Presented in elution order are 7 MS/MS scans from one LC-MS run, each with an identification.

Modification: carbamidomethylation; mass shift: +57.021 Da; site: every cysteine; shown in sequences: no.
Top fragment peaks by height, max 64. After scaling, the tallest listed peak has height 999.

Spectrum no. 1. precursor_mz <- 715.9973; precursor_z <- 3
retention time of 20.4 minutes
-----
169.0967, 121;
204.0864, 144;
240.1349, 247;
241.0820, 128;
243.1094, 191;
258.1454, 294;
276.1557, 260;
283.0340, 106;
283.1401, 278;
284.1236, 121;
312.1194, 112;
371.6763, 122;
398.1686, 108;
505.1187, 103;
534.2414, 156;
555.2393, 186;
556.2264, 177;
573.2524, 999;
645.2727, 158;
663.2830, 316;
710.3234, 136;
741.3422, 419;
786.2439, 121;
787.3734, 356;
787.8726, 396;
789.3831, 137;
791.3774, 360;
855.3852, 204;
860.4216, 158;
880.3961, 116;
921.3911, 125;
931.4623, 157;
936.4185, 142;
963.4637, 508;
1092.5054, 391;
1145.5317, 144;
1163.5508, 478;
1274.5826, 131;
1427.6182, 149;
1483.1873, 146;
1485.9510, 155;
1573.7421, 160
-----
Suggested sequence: KEEADPANQAETAKEEEEK (confidence 99%)
Theoretical neutral mass: 2144.9710 Da; Mass error: -0.4 ppm; Bond coverage: 12 of 18; Species: Sparus aurata; Observed mass: 2144.970 Da
Peak annotations: PA internal (169.0967) | b2-H2O (240.1349) | NQ internal (243.1094) | b2 (258.1454) | y2 (276.1557) | PAN internal (283.1401) | ADP internal (284.1236) | DPAN internal (398.1686) | y4 (534.2414) | b5-H2O (555.2393) | b5-NH3 (556.2264) | b5 (573.2524) | y5-H2O (645.2727) | y5 (663.2830) | p-NH3(3+) (710.3234) | b7 (741.3422) | y14(2+) (787.3734) | y14(2+) isotope (787.8726) | y6 (791.3774) | b8 (855.3852) | y16(2+) (880.3961) | y17-NH3(2+) (936.4185) | y8 (963.4637) | y9 (1092.5054) | y10-H2O (1145.5317) | y10 (1163.5508) | y11-NH3 (1274.5826) | y14 (1573.7421)

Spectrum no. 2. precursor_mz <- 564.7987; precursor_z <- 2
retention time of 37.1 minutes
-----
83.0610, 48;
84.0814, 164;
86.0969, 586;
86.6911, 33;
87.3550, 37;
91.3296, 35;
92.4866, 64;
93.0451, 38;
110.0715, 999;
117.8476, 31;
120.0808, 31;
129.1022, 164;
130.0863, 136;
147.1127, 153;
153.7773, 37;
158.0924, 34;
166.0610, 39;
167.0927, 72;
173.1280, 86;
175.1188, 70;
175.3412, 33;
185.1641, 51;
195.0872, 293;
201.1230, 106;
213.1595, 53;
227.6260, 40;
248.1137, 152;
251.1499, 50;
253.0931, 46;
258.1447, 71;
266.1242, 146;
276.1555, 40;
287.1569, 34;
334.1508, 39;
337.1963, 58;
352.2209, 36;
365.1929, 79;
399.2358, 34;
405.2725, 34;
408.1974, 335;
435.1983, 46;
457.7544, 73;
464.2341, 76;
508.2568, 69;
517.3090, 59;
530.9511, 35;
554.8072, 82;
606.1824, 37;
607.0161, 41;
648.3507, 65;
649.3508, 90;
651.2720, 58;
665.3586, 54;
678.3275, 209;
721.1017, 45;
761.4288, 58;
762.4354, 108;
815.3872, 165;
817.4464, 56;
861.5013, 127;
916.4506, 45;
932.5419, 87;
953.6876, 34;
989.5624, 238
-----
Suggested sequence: LSIHDVTSEK (confidence 99%)
Theoretical neutral mass: 1127.5823 Da; Mass error: +0.5 ppm; Bond coverage: 7 of 9; Species: Sparus aurata; Observed mass: 1127.583 Da
Peak annotations: Imm-K-NH3 (84.0814) | Imm-L/I (86.0969) | Imm-H (110.0715) | y1-H2O (129.1022) | y1-NH3 (130.0863) | y1 (147.1127) | a2 (173.1280) | b2 (201.1230) | IH internal (251.1499) | HD internal (253.0931) | y2-H2O (258.1447) | y2 (276.1555) | y7(2+) (408.1974) | y4 (464.2341) | y9(2+) (508.2568) | b6 (665.3586) | y6 (678.3275) | y7 (815.3872)
Another precursor seems to contribute: HGAVIMTGIAR, charge 2, m/z 563.31; its peaks: y1 (175.1188) | b2 (195.0872) | b3 (266.1242) | b4 (365.1929) | y5 (517.3090) | y6 (648.3507) | y7 (761.4288)

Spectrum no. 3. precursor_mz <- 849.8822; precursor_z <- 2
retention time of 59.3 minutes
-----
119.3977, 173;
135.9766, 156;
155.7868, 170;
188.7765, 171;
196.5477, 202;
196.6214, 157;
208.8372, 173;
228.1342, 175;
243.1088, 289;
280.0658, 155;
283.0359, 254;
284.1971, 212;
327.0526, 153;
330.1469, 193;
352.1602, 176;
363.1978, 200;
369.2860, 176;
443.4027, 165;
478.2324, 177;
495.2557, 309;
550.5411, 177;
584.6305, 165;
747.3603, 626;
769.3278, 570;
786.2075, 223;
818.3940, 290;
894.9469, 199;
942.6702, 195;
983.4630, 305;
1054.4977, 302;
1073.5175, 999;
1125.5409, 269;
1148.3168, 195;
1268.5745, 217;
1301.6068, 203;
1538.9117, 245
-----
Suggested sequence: GQGMAEAATICNSNFK (confidence 90%)
Theoretical neutral mass: 1697.7501 Da; Mass error: -0.2 ppm; Bond coverage: 6 of 15; Species: Sparus aurata; Observed mass: 1697.750 Da
Peak annotations: b3 (243.1088) | y4-NH3 (478.2324) | y4 (495.2557) | y6 (769.3278) | y8 (983.4630) | y9 (1054.4977) | y10 (1125.5409)

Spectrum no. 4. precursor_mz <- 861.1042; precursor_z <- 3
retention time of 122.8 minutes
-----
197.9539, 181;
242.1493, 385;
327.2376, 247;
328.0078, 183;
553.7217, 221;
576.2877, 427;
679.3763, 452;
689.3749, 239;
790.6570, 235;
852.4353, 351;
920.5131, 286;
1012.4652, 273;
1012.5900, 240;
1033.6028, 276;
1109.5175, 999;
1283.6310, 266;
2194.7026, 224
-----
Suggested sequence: LGALPPSGQVLPNNNPCYITGWGR (confidence 90%)
Theoretical neutral mass: 2580.2907 Da; Mass error: +0.0 ppm; Bond coverage: 8 of 23; Observed mass: 2580.291 Da
Peak annotations: b3 (242.1493) | y5 (576.2877) | y6 (689.3749) | y7 (852.4353) | b10 (920.5131) | y8 (1012.4652) | b11 (1033.6028) | y9 (1109.5175)

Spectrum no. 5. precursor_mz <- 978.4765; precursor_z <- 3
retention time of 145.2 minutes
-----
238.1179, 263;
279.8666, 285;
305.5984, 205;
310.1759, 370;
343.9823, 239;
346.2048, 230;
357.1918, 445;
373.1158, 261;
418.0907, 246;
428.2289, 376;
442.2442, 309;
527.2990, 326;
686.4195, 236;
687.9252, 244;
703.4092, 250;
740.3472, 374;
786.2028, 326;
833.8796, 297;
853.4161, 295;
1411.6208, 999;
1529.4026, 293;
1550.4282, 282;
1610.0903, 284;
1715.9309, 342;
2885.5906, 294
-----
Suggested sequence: GLWAVVNNAGVSVPSAPCDWLTVDDYK (confidence 90%)
Theoretical neutral mass: 2932.4065 Da; Mass error: +0.4 ppm; Bond coverage: 7 of 26; Species: Sparus aurata; Observed mass: 2932.408 Da
Peak annotations: y2 (310.1759) | b3 (357.1918) | PCD internal (373.1158) | b4 (428.2289) | b5 (527.2990) | y6 (740.3472) | y14(2+) (833.8796) | y11 (1411.6208)

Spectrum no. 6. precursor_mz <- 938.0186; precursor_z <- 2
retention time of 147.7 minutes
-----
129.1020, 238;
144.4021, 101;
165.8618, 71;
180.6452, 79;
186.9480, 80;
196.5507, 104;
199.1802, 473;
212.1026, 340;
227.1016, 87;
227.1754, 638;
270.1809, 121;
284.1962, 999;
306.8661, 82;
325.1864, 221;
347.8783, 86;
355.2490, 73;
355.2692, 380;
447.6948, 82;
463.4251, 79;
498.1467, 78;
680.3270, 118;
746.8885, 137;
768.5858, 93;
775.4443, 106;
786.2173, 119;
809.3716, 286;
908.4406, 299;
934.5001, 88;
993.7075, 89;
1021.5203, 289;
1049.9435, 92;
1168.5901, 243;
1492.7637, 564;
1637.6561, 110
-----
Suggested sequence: LLGVPNLFLVETVDSMK (confidence 99%)
Theoretical neutral mass: 1874.0223 Da; Mass error: +0.2 ppm; Bond coverage: 8 of 16; Species: Sparus aurata; Observed mass: 1874.023 Da
Peak annotations: y1-H2O (129.1020) | a2 (199.1802) | PN internal (212.1026) | b2 (227.1754) | LGV internal (270.1809) | b3 (284.1962) | PNL internal (325.1864) | y6 (680.3270) | y13(2+) (746.8885) | y7 (809.3716) | y8 (908.4406) | y9 (1021.5203) | y10 (1168.5901) | y13 (1492.7637)

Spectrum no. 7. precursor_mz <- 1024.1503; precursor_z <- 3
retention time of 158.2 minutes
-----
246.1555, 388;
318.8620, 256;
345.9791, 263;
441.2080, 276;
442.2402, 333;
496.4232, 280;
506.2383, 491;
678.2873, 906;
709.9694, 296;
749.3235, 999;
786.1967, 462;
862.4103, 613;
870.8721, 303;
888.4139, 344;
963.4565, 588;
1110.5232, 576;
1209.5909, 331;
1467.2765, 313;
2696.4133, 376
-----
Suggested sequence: ESMSDLSNTYTTALLAYVFTLAGDMEAR (confidence 90%)
Theoretical neutral mass: 3069.4311 Da; Mass error: -0.7 ppm; Bond coverage: 8 of 27; Observed mass: 3069.429 Da
Peak annotations: y2 (246.1555) | y4 (506.2383) | y6 (678.2873) | y7 (749.3235) | y8 (862.4103) | y9 (963.4565) | y10 (1110.5232) | y11 (1209.5909)

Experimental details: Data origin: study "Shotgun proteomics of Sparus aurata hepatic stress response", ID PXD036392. The sample was taken from Sparus aurata. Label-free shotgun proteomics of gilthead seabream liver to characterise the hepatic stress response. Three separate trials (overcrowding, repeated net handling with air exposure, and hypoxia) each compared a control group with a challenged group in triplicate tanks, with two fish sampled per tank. Sample details: material: liver; trial: hypoxia; time: 48 h. The protease here was trypsin. Measurements were performed with Q Exactive as the instrument.